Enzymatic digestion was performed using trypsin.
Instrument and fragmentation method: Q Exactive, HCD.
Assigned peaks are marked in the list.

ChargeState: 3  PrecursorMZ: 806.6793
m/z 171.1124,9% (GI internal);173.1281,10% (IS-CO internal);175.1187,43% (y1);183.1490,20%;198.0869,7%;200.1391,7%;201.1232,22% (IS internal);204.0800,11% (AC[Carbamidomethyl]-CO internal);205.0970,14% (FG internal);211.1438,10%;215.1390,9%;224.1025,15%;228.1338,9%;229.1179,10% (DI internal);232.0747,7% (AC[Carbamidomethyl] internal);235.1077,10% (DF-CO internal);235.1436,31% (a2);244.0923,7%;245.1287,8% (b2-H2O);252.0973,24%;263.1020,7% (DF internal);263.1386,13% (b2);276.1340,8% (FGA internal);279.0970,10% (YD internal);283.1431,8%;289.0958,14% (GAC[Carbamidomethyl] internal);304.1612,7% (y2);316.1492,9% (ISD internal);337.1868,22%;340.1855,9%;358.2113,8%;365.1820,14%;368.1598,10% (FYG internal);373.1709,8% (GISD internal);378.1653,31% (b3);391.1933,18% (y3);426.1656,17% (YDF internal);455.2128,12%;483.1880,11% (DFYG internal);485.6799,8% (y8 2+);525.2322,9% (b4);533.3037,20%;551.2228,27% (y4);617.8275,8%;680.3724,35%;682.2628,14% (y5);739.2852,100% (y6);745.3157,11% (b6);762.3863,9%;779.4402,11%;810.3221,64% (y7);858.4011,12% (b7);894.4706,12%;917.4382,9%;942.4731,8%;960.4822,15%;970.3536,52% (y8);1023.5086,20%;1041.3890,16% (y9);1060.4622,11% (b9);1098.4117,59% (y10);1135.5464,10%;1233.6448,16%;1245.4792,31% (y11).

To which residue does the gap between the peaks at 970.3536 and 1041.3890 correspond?
Gap: 71.0354 | Match: alanine (A) | Residue mass: 71.0371

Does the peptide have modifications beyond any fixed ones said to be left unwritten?
Yes, the peptide has carbamidomethylation on C14 and carbamidomethylation on C18.

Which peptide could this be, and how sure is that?
VYDFYGISDIFGAC[Carbamidomethyl]AGMC[Carbamidomethyl]SER - 0.99

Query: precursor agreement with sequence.
Using the theoretical m/z of 806.6782, one obtains an error of +1.4 ppm.